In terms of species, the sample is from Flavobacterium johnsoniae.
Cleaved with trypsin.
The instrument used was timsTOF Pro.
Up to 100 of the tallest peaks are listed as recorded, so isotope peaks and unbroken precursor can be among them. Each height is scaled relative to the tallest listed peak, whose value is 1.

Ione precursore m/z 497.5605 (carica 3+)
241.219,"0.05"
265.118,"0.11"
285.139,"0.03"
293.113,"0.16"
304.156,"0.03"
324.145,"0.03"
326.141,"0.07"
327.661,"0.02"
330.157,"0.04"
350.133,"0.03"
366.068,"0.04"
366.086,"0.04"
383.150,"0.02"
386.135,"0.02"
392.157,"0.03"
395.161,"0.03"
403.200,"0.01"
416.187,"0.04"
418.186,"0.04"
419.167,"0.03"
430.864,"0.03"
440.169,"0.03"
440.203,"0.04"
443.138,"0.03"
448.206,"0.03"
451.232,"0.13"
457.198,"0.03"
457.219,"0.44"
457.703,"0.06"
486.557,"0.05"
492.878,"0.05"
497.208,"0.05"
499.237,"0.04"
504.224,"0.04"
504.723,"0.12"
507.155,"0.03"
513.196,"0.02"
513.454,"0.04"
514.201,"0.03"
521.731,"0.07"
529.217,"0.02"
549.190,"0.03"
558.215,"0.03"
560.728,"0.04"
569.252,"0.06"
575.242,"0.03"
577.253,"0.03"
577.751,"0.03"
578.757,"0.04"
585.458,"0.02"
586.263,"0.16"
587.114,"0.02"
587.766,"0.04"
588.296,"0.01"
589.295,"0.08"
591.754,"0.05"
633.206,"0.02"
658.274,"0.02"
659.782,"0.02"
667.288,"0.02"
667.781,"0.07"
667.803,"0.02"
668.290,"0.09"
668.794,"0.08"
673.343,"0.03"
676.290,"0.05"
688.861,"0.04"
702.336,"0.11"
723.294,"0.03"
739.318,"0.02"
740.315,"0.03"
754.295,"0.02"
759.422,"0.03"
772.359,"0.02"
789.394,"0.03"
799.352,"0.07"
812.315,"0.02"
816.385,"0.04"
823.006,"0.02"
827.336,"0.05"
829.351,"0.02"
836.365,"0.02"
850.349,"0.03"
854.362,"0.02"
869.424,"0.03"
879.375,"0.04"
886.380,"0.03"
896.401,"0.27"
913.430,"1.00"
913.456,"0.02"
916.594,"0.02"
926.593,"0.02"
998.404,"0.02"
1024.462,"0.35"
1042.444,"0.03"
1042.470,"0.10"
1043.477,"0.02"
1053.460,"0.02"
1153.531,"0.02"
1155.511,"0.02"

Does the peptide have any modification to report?
Modifications to report: none.

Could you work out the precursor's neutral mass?
The m/z less the proton mass (1.00728), all multiplied by 3, is 1489.660 Da.

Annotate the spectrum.
304.156,y2 +ER
451.232,y3 +F
588.296,y4 +H
702.336,y5 +N
816.385,y6 +N
913.430,y7 +P
457.219,y7^2
1042.470,y8 +E
521.731,y8^2
586.263,y9^2 +E
667.781,y10^2 +Y
799.352,y6-NH3
896.401,y7-NH3
448.206,y7-H2O^2
1024.462,y8-H2O
577.253,y9-H2O^2
577.751,y9-NH3^2
265.118,int YE-CO
293.113,int YE
739.318,int PNNHFE
1043.477,y8 iso1

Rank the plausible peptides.
GVYEEPNNHFER
How sure: near certain, 99%